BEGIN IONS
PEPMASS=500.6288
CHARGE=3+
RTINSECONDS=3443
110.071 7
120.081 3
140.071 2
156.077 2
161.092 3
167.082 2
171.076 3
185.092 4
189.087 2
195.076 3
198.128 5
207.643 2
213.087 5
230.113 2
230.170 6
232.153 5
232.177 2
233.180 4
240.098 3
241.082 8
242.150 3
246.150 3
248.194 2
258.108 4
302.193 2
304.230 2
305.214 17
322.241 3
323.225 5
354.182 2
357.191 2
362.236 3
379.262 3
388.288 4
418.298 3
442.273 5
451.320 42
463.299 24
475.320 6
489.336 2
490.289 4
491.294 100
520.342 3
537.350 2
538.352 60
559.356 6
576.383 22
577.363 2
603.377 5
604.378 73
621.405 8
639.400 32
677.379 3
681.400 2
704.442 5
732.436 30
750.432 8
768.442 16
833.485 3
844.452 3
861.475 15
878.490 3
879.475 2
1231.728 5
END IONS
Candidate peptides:
1. (tmtpro)-WLQETSK(tmtpro) - almost certain, 99%
Modifications: a TMTpro tag on the N-terminus and a TMTpro tag on K7 | Precursor error: +0.3 ppm | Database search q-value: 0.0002 | Source protein: Host cell factor 1 (Hcfc1, D3ZN95) | Protein's organism: Rattus norvegicus | Order not fixed by the main ion series: none
Fragment assignments: 451.320 y1; 538.352 y2; 639.400 y3; 768.442 y4; 491.294 b1; 604.378 b2; 732.436 b3; 861.475 b4; 520.342 y2-H2O; 750.432 y4-H2O; 878.490 y5-H2O; 879.475 y5-NH3; 844.452 b4-NH3; 463.299 a1; 576.383 a2; 704.442 a3; 833.485 a4; 161.092 int. TS-CO; 171.076 int. TS-H2O; 189.087 int. TS; 230.113 int. QE-CO; 240.098 int. QE-H2O; 242.150 int. LQ; 258.108 int. QE; 305.214 cleaved tag

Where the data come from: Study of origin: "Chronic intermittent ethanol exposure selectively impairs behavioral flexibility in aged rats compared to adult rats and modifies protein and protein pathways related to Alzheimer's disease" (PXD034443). Species: Rattus norvegicus. The sample: material: hippocampus; time: aged (70 weeks old at start); tmt mix: ethanol gavage and water gavage rats; fraction: 11. Digestion protease: trypsin. Acquisition was done on Q Exactive HF.